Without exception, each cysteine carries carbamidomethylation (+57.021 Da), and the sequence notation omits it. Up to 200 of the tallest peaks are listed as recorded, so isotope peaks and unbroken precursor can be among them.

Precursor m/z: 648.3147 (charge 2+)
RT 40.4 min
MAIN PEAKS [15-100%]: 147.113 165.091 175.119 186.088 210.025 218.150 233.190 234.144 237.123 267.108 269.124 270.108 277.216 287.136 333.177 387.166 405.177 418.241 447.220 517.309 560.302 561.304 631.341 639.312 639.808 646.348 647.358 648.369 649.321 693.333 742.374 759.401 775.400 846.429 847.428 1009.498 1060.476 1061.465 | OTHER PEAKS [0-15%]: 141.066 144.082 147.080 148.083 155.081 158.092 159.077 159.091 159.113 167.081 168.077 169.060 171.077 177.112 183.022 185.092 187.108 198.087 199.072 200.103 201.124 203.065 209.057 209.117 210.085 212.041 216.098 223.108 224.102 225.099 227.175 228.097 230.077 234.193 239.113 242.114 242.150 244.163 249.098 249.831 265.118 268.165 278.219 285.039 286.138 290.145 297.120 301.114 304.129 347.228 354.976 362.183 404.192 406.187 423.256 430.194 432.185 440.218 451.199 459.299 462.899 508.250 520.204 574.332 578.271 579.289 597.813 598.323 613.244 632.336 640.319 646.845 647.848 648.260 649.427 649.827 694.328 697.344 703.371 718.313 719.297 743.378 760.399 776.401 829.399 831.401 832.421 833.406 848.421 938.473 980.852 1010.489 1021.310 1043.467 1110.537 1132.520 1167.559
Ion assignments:
ion	m/z
y1	147.113
y2	218.150
y3	333.177
y4	447.220
y5	560.302
y6	631.341
y7	759.401
y8	846.429
y9	1009.498
y10	1110.537
y11	1167.559
b2	186.088
b3	287.136
y2-NH3	201.124
y4-NH3	430.194
y7-NH3	742.374
y8-NH3	829.399
b2-H2O	168.077
b2-NH3	169.060
b3-H2O	269.124
b3-NH3	270.108
b4-H2O	432.185
b5-NH3	520.204
b7-H2O	718.313
b7-NH3	719.297
b8-H2O	831.401
b10-H2O	1060.476
b10-NH3	1061.465
a2	158.092
p-H2O²⁺	639.312
int. GT-H2O	141.066
int. GT	159.077
int. SQ-H2O	198.087
int. QA	200.103
int. SQ	216.098
int. ND	230.077
int. TY-CO	237.123
int. TY	265.118
int. NDA	301.114
y5 13C	561.304
p-H2O²⁺ 13C	639.808
y7-NH3 13C	743.378
y7 13C	760.399
y8 13C	847.428
Candidate peptides:
#1 QGTYSQALNDAK (prob. 99%)
Share of listed intensity explained: 47%
Source protein: FAS-associated factor 2 (FAF2, Q96CS3)
Species: Homo sapiens
Measured neutral mass: 1294.615 Da

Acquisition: The material is from Homo sapiens. Conditions of this sample: material: cells; genotype: wild type EGFR; extract: EGFR immunoprecipitate; method: AP-MS, Q Exactive. Frag. method: HCD.